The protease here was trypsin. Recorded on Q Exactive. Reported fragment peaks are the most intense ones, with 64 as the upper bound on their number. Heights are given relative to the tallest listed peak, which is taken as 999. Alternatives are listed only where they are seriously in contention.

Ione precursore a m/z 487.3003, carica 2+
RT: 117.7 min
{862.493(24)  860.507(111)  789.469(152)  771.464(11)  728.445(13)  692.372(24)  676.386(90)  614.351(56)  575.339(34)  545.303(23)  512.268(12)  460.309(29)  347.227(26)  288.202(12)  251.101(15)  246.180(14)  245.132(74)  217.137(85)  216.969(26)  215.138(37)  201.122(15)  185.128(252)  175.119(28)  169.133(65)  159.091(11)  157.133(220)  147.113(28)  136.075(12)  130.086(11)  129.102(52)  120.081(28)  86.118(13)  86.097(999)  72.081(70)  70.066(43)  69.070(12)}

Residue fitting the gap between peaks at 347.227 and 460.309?
That is a gap of 113.082, so it matches leucine or isoleucine (L/I) (residue mass 113.084).

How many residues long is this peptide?
Peptide length = 9 residues.

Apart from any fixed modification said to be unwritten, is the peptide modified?
No, none.

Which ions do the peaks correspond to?
147.113 is y1 +K | 246.180 is y2 +V | 347.227 is y3 +T | 460.309 is y4 +L | 575.339 is y5 +D | 676.386 is y6 +T | 789.469 is y7 +L | 860.507 is y8 +A | 185.128 is b2 +IA | 129.102 is y1-H2O | 130.086 is y1-NH3 | 771.464 is y7-H2O | 157.133 is a2 | 201.122 is TV internal | 215.138 is LT internal | 72.081 is V immonium | 86.097 is L/I immonium

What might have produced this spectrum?
IALTDLTVK, probability 0.99

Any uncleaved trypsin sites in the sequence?
None present.

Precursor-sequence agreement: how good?
With a calculated m/z of 487.3001, the error comes to +0.5 ppm.

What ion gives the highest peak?
m/z 86.097: L/I immonium, the immonium ion of leucine or isoleucine.

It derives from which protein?
RL14, ribosomal protein 14 60S large ribosomal subunit (RL14, B8BUA7, Thalassiosira pseudonana), residues 57 to 65.